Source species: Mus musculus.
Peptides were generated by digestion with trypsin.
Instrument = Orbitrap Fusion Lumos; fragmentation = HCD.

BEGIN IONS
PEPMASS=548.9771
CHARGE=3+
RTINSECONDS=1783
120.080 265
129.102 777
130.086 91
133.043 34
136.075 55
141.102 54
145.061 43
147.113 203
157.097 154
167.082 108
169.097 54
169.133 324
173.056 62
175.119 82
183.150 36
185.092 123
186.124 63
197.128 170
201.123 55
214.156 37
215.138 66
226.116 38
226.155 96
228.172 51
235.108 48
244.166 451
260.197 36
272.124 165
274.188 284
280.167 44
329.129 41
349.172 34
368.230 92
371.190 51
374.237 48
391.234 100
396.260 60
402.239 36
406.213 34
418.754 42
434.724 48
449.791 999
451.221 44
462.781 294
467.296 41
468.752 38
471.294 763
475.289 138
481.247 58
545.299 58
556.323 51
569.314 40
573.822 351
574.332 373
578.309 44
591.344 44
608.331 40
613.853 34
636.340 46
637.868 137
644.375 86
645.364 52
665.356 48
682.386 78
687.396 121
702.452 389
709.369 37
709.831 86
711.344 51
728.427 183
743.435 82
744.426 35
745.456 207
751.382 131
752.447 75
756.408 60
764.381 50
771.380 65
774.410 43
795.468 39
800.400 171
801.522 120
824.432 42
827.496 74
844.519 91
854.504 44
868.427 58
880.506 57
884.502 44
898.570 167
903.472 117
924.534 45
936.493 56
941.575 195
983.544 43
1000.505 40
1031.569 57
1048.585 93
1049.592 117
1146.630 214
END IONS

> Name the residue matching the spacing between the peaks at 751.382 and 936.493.
Gap 185.111: lysine (K) with carbamidomethylation, residue mass 185.116.

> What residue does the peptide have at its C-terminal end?
Lysine (K)

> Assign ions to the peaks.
{"147.113": "y1", "244.166": "y2", "391.234": "y3", "591.344": "y5", "751.382": "y6", "936.493": "y7", "468.752": "y7 2+", "1049.592": "y8", "1146.630": "y9", "573.822": "y9 2+", "637.868": "y10 2+", "687.396": "y11 2+", "173.056": "b2", "272.124": "b3", "371.190": "b4", "578.309": "b10 2+", "129.102": "y1-H2O", "130.086": "y1-NH3", "226.155": "y2-H2O", "574.332": "y5-NH3", "1031.569": "y8-H2O", "728.427": "y12-NH3 2+", "569.314": "b10-H2O 2+", "145.061": "a2", "396.260": "int PLK[Carbamidomethyl]", "756.408": "int PLK[Carbamidomethyl]C[Carbamidomethyl]TV", "120.080": "imm. F", "133.043": "imm. C(cam)"}

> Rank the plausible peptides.
DGVVKPLK[Carbamidomethyl]C[Carbamidomethyl]TVFPK, 90%

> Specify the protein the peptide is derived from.
Fatty acid synthase (Fasn, P19096), residues 1813 to 1826.

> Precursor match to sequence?
By calculation the m/z is 548.9762, which means an error of +1.6 ppm.

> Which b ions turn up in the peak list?
b2, b3, b4 and b10.